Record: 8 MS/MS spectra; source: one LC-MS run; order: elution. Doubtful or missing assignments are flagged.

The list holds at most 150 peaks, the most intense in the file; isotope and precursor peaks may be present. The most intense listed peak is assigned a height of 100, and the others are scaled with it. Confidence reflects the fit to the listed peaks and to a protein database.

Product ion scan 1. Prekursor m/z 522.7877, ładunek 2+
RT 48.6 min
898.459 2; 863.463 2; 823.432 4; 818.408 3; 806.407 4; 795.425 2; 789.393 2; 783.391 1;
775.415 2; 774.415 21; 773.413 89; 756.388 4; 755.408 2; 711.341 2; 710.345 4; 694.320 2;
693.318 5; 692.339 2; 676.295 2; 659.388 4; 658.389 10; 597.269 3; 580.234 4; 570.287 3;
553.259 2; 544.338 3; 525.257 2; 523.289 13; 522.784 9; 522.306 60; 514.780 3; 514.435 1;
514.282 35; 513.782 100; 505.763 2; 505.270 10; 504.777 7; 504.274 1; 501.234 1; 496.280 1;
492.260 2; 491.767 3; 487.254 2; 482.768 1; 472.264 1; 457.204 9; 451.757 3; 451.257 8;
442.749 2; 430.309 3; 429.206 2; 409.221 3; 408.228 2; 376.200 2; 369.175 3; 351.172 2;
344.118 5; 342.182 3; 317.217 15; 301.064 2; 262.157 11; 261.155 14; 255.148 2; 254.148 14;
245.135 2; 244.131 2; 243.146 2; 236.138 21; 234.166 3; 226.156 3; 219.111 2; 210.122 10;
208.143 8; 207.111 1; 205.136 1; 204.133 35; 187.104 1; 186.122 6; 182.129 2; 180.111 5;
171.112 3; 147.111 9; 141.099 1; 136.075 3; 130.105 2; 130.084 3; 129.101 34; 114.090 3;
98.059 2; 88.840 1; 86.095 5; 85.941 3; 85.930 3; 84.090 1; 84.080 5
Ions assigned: y1 +K 147.111 | y2 +G 204.133 | y3 +L 317.217 | y4 +L 430.309 | y5 +N 544.338 | y6 +N 658.389 | y7 +D 773.413 | y8 2+ +K 451.257 | b4 501.234 | b8 898.459 | y1-H2O 129.101 | y1-NH3 130.084 | y2-H2O 186.122 | y2-NH3 187.104 | y7-H2O 755.408 | y7-NH3 756.388 | y8-NH3 2+ 442.749 | b2-H2O 254.148 | b3-H2O 369.175 | b5-H2O 597.269 | b6-H2O 710.345 | b7-H2O 823.432 | precursor-H2O 2+ 513.782 | precursor 2+ 522.784 | int. LG 171.112 | int. DNN 344.118 | int. DNNL 457.204 | imm. K-NH3 84.080 | imm. L/I 86.095 | y1-H2O isotope 130.105 | y2 isotope 205.136 | y8 2+ isotope 451.757 | precursor-H2O 2+ isotope 514.282 | precursor-H2O 2+ 2nd isotope 514.780 | y6 isotope 659.388 | y7 isotope 774.415 | y7 2nd isotope 775.415
Likeliest peptide: (ac)-TKDNNLLGK
Confidence: 85%
Neutral mass: 1043.561 Da

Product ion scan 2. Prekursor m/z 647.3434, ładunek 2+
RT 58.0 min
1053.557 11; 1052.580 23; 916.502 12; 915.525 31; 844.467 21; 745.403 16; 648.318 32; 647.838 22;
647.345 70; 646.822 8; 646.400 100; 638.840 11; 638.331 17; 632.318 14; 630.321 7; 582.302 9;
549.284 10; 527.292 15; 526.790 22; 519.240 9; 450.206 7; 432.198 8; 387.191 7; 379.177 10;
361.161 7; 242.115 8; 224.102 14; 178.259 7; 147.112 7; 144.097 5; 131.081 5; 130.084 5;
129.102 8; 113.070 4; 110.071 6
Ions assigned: y1 +K 147.112 | y4 +DQE 519.240 | y5 +L 632.318 | y6 +I 745.403 | y7 +V 844.467 | y8 +A 915.525 | y9 +H 1052.580 | y9 2+ 526.790 | b2 +(ac)-AQ 242.115 | b3 +H 379.177 | b4 +A 450.206 | b5 +V 549.284 | y1-H2O 129.102 | y1-NH3 130.084 | y3-NH3 387.191 | y10-NH3 2+ 582.302 | b2-H2O 224.102 | b3-H2O 361.161 | b4-H2O 432.198 | precursor-H2O 2+ 638.331 | precursor 2+ 647.345 | imm. H 110.071 | y9 2+ isotope 527.292
Likeliest peptide: (ac)-AQHAVILDQEK
Confidence: 65%
Neutral mass: 1292.672 Da

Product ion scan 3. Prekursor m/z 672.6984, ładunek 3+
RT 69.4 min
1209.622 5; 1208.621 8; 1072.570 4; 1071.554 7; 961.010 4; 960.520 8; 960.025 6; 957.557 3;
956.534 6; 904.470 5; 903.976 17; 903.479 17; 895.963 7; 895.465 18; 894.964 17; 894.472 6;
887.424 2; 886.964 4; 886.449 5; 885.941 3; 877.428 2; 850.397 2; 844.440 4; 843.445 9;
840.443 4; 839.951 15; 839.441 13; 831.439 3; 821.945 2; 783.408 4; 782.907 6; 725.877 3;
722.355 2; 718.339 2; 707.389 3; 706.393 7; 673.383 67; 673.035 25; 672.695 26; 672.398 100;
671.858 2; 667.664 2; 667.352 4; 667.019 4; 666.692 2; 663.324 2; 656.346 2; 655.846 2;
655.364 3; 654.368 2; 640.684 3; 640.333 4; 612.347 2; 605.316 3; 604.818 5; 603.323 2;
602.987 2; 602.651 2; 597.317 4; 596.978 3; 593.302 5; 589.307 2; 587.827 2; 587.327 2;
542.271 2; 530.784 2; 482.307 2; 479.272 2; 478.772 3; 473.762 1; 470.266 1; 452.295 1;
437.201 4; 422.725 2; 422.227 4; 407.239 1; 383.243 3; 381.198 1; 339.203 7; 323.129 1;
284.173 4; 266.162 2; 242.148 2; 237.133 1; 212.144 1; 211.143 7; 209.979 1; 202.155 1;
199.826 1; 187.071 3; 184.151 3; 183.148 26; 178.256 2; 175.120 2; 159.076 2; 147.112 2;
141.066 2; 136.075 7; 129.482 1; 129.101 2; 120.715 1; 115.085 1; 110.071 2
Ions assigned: y4 437.201 | y5 +R 593.302 | y6 +L 706.393 | y7 +H 843.445 | y7 2+ 422.227 | y8 +L 956.534 | y8 2+ 478.772 | y9 +D 1071.554 | y10 +H 1208.621 | y10 2+ 604.818 | y12 2+ +NK 725.877 | y13 2+ +N 782.907 | y14 2+ +L 839.441 | y15 2+ +Q 903.479 | y15 3+ 602.651 | y16 2+ +I 960.025 | b2 +PI 211.143 | b3 +Q 339.203 | b4 +L 452.295 | b9 2+ 530.784 | b10 2+ +L 587.327 | b11 2+ +H 655.846 | y8-NH3 2+ 470.266 | y15-H2O 2+ 894.472 | y15-NH3 2+ 894.964 | a2 183.148 | precursor-H2O 3+ 666.692 | precursor-NH3 3+ 667.019 | precursor 3+ 672.695 | int. GT-H2O 141.066 | int. GT 159.076 | int. KH 266.162 | imm. H 110.071 | imm. Y 136.075 | a2 isotope 184.151 | b2 isotope 212.144 | y7 2+ isotope 422.725 | y8 2+ isotope 479.272 | b10 2+ isotope 587.827 | y15 3+ isotope 602.987 | y15 3+ 2nd isotope 603.323 | y10 2+ isotope 605.316 | b11 2+ isotope 656.346 | precursor-NH3 3+ isotope 667.352 | precursor 3+ isotope 673.035 | y13 2+ isotope 783.408 | y15-NH3 2+ isotope 895.465 | y15-NH3 2+ 2nd isotope 895.963 | y15 2+ isotope 903.976 | y16 2+ isotope 960.520 | y10 isotope 1209.622
Likeliest peptide: PIQLNNKHDLHLRPGTY
Confidence: 99%
Neutral mass: 2015.073 Da
Specificity: one end was not made by the enzyme

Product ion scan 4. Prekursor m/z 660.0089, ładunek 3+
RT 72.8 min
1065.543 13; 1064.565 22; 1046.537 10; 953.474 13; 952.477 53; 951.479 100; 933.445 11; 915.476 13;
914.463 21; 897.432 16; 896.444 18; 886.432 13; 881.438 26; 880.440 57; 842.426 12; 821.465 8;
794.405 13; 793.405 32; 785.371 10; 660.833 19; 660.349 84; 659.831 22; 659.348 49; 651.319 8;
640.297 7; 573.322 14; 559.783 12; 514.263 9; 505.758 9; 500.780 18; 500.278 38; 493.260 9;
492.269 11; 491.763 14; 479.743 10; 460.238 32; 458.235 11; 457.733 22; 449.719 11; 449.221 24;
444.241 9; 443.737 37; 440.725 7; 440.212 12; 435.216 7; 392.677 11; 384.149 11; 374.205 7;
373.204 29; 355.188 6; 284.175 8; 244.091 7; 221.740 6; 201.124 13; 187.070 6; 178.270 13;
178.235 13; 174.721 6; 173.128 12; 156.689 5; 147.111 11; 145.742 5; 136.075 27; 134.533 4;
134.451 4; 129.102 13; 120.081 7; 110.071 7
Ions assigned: y1 +K 147.111 | y7 793.405 | y8 +S 880.440 | y8 2+ 440.725 | y10 +AL 1064.565 | b9 914.463 | y1-H2O 129.102 | y11-NH3 2+ 559.783 | b9-H2O 896.444 | b9-NH3 897.432 | y7 isotope 794.405 | y8 isotope 881.438
Likeliest peptide: TDALQISNAALSSSTQKN(deam)K
Confidence: 45%
Neutral mass: 1977.005 Da

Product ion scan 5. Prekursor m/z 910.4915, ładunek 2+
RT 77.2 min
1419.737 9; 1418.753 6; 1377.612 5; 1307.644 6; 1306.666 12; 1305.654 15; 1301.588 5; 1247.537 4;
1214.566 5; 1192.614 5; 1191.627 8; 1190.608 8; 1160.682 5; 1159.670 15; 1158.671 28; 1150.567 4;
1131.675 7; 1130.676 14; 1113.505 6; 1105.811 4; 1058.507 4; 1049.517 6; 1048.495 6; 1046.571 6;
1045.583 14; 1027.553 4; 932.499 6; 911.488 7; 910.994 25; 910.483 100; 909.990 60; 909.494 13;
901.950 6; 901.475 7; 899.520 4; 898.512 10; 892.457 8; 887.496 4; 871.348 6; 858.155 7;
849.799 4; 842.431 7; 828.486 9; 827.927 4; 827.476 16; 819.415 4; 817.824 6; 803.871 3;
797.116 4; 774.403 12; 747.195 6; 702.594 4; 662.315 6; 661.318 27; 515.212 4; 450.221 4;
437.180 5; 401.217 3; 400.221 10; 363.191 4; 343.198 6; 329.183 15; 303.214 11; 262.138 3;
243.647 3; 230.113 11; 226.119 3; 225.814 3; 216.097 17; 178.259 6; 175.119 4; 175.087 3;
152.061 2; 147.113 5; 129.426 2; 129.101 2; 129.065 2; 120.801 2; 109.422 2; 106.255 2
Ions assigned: y1 +K 147.113 | y2 +D 262.138 | y3 +T 363.191 | y4 +S 450.221 | y6 +PN 661.318 | y7 +L 774.403 | b7 819.415 | b8 +I 932.499 | b9 +L 1045.583 | b10 +L 1158.671 | y1-H2O 129.101 | b15-H2O 2+ 827.927 | a10 1130.676 | precursor-NH3 2+ 901.475 | precursor 2+ 909.990 | int. PNSTD 515.212 | a10 isotope 1131.675 | b10 isotope 1159.670 | b10 2nd isotope 1160.682
Likeliest peptide: YRGQSNLILLPNSTDK at M+1
Confidence: 99%
Neutral mass: 1818.968 Da (M+1 peak)

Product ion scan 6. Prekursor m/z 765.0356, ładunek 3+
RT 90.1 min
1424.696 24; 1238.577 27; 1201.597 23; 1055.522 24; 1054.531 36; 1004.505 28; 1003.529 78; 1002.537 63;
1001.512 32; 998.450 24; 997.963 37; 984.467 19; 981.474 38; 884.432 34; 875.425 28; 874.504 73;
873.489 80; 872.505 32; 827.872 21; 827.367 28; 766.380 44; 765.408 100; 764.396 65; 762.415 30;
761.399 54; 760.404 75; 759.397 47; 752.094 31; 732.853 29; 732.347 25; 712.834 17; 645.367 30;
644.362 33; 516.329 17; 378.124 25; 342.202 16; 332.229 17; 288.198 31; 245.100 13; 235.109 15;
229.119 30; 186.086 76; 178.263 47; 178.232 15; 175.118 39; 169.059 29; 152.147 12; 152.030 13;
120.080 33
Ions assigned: y3 +GKK 332.229 | y9 981.474 | y12 +GSL 1238.577 | y14 2+ +GE 712.834 | y16 2+ +ND 827.367 | y19 2+ +DLI 997.963 | b2 +GQ 186.086 | b2-NH3 169.059 | int. LDL 342.202 | imm. F 120.080 | y16 2+ isotope 827.872
Likeliest peptide: GQLDLINDGEGSLSNFADN(deam)GKK
Confidence: 80%
Alternative assignments: GQLDLINDGEGSLSN(deam)FADNGKK 5%
Localization is not certain.
Neutral mass: 2292.085 Da

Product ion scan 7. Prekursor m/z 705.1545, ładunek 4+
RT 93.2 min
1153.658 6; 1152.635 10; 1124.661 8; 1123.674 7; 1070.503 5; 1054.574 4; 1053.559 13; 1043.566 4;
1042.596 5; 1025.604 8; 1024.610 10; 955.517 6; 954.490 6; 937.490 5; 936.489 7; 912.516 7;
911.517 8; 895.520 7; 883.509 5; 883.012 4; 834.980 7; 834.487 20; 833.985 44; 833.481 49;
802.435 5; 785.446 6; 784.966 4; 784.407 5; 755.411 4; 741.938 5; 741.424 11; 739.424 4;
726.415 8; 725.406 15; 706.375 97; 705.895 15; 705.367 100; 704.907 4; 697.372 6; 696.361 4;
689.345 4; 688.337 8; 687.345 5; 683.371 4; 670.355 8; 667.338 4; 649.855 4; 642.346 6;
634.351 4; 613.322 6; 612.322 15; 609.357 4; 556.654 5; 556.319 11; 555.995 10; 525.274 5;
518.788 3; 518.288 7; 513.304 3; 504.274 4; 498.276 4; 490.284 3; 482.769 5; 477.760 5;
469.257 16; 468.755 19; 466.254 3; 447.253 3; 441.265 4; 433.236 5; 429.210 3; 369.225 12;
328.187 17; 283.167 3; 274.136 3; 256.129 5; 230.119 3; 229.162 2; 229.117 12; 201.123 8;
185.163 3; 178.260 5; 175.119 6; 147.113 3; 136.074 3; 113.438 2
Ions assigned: y1 +R 175.119 | y3 +PP 369.225 | y4 +E 498.276 | y8 911.517 | y9 +I 1024.610 | y10 +V 1123.674 | y14 2+ 741.424 | y15 2+ +S 784.966 | y16 2+ +P 833.481 | y16 3+ 555.995 | y17 2+ +V 883.012 | b6 725.406 | b9 2+ +AAS 477.760 | b11 +VV 1152.635 | b9-H2O 936.489 | b9-H2O 2+ 468.755 | b10-H2O 2+ 518.288 | a11 1124.661 | int. SL 201.123 | int. PSA 256.129 | b9-H2O 2+ isotope 469.257 | b10-H2O 2+ isotope 518.788 | b6 isotope 726.415 | y16 2+ isotope 833.985 | y16 2+ 2nd isotope 834.487 | y17 2+ isotope 883.509 | y8 isotope 912.516 | b9-H2O isotope 937.490
Likeliest peptide: IQNR(me)QAAASVVPSASSLVITALKEPPR
Confidence: 35%
Neutral mass: 2816.589 Da

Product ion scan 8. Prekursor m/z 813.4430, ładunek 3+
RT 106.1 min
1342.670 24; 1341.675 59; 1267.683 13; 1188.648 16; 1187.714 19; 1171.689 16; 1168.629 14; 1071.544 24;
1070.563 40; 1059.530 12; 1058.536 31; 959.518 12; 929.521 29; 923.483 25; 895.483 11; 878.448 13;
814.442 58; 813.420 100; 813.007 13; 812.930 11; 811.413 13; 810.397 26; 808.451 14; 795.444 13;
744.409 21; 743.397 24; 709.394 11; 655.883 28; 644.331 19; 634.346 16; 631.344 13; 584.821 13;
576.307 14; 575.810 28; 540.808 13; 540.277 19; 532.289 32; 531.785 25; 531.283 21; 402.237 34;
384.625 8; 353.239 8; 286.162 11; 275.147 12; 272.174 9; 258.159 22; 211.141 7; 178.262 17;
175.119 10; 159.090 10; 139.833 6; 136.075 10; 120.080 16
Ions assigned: y4 402.237 | y6 +NQ 644.331 | y7 +V 743.397 | y9 +SV 929.521 | y10 +E 1058.536 | b2 +PL 211.141 | b7 709.394 | b8 +V 808.451 | b9 +S 895.483 | b12 +TTA 1168.629 | b13 +V 1267.683 | b9-NH3 878.448 | y10 isotope 1059.530
Likeliest peptide: PLQVGDVVSTTAVIESVVNQPTGK
Confidence: 90%
Neutral mass: 2437.307 Da

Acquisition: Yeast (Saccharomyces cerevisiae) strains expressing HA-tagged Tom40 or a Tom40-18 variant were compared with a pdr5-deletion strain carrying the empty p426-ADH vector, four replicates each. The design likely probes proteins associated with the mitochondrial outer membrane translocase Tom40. Digestion enzyme: trypsin. Acquired with HCD fragmentation.